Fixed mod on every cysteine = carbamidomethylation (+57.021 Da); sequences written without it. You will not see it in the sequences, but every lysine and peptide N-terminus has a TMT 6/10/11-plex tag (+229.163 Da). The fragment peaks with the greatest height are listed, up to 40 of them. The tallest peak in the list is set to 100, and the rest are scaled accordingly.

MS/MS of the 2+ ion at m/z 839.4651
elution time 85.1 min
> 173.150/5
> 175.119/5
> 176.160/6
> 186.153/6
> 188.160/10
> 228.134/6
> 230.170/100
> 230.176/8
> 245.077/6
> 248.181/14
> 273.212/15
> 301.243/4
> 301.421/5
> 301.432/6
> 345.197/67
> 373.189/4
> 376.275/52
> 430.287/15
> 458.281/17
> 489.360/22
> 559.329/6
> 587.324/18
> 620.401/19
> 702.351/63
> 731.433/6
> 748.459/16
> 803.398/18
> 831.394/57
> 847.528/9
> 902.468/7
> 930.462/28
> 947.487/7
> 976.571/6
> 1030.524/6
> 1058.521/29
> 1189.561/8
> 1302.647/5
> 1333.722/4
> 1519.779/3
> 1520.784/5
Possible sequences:
1. DLEDEVQMLK: high
Chemical formula: C67[13C]8H126N14[15N]2O24S
Calculated monoisotopic mass: 1676.9061 Da
Precursor error: +5.7 ppm
Share of listed intensity explained: 86%
Source protein: ERC protein 2 (Erc2, Q6PH08)
Precursor neutral mass: 1676.916 Da
Assigned peaks: internal VQ = 228.134 | cleaved tag = 230.170 | internal ED = 245.077 | b_1 = 345.197 | internal QML = 373.189 | y_1 = 376.275 | a_2 = 430.287 | b_2 = 458.281 | y_2 = 489.360 | a_3 = 559.329 | b_3 = 587.324 | y_3 = 620.401 | b_4 = 702.351 | y_4-NH3 = 731.433 | y_4 = 748.459 | a_5 = 803.398 | b_5 = 831.394 | y_5 = 847.528 | a_6 = 902.468 | b_6 = 930.462 | y_6 = 976.571 | a_7 = 1030.524 | b_7 = 1058.521 | b_8 = 1189.561 | b_9 = 1302.647 | y_9 = 1333.722

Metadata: Sample origin: Mus musculus. Experimental condition: run type: fraction series; material: hippocampus; time: 12 months of age; extract: RIPA-insoluble fraction (8 M urea, 2% SDS); tmt mix: wild type and N40K transgenic; fraction: 28. The digest was prepared with trypsin. The measurements used Q Exactive HF as the mass spectrometer and HCD for fragmentation.